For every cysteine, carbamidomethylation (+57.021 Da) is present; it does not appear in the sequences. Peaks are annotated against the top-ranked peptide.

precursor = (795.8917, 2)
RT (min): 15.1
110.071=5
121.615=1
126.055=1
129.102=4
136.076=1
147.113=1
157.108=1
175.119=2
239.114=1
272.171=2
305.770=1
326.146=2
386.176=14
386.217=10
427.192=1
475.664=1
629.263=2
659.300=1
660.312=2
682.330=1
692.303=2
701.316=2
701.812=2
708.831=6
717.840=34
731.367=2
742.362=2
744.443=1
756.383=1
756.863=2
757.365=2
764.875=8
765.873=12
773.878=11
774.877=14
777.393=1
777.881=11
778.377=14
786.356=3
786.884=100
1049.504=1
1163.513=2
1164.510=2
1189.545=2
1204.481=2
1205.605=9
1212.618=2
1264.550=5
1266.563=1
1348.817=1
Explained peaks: 175.119 y1 +R, 272.171 y2 +P, 1205.605 y12, 717.840 y15++ +GGD, 386.176 b4, 629.263 b7 +GGE, 1163.513 b13, 660.312 b14++ +R, 708.831 b15++ +P, 157.108 y1-H2O, 786.884 p-H2O++, 1164.510 b13 isotope
Proposed sequence: RGGDGGEFGATTGRPR
How sure: 90%
Modifications: none | Formula: C64H103N25O23 | Error: +1.9 ppm | Matched intensity: 56% | Backbone bonds with an ion: 6 of 15 | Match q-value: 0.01 | Observed mass: 1589.769 Da | Order not shown by the fragments: G2-D4, G5-E7, F8-G13

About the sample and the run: Digestion: trypsin.